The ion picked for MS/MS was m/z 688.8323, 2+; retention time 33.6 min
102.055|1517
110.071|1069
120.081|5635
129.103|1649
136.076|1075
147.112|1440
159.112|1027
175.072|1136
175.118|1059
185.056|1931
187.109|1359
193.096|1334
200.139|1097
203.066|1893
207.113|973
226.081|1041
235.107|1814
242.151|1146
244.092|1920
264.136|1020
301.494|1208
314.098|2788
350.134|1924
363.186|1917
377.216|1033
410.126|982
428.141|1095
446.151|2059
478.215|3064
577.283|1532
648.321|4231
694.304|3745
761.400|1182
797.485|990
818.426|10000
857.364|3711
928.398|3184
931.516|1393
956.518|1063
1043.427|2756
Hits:
1. DSENIGIAVDSEK (confident)
PTMs: none | Molecular formula: C56H93N15O25 | Bond coverage: 9 of 12 | Protein's organism: Streptomyces peucetius | Measured neutral mass: 1375.650 Da | Specificity: one end was not made by the enzyme | Order not shown by the fragments: D1-S2, E3-N4, S11-E12
Interpreted peaks: 147.11 (y1); 363.19 (y3); 478.22 (y4); 577.28 (y5); 648.32 (y6); 761.40 (y7); 818.43 (y8); 931.52 (y9); 203.07 (b2); 446.15 (b4); 129.10 (y1-H2O); 185.06 (b2-H2O); 314.10 (b3-H2O); 428.14 (b4-H2O); 175.07 (a2); 226.08 (EN-H2O internal); 242.15 (GIA internal); 244.09 (EN internal); 102.06 (imm. E)

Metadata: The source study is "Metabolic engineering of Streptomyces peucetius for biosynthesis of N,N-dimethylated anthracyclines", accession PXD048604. Sample from Streptomyces peucetius subsp. caesius. The peptides come from proteins digested with trypsin. How were the spectra acquired? On Q Exactive HF, using HCD.